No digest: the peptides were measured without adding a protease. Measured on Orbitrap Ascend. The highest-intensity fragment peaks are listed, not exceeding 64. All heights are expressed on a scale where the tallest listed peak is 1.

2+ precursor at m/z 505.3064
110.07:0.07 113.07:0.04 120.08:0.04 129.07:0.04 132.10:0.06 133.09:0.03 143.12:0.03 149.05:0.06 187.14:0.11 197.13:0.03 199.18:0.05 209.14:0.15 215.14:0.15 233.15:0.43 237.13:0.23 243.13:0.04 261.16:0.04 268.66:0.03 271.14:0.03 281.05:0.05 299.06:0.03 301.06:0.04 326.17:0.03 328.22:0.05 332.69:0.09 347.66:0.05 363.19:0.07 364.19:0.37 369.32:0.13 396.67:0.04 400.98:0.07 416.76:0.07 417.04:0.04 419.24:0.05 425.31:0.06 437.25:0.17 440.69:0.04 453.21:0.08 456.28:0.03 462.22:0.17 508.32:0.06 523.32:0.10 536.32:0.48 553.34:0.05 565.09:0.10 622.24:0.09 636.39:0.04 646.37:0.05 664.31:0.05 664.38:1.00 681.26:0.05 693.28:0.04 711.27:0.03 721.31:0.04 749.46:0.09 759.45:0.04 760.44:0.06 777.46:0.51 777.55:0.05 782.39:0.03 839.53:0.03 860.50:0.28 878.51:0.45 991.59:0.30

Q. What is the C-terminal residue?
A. Leucine or isoleucine [L/I].

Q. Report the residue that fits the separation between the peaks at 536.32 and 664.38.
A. The interval measures 128.06 and matches glutamine (Q), residue mass 128.06.

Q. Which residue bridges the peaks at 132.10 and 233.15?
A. Measured gap 101.05 versus residue mass 101.05: a match to threonine (T).

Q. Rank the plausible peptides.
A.
- HVSLVQLTL | 99%

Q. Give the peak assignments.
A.
110.07 immonium H
132.10 y1
209.14 a2
215.14 y2-H2O
233.15 y2
237.13 b2
268.66 b5(2+)
328.22 y3-H2O
332.69 b6(2+)
419.24 b4-H2O
437.25 b4
456.28 y4-H2O
508.32 a5
536.32 b5
636.39 a6
646.37 b6-H2O
664.38 b6
749.46 a7
759.45 b7-H2O
760.44 b7-NH3
777.46 b7
860.50 b8-H2O
878.51 b8

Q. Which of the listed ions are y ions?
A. y1 and y2.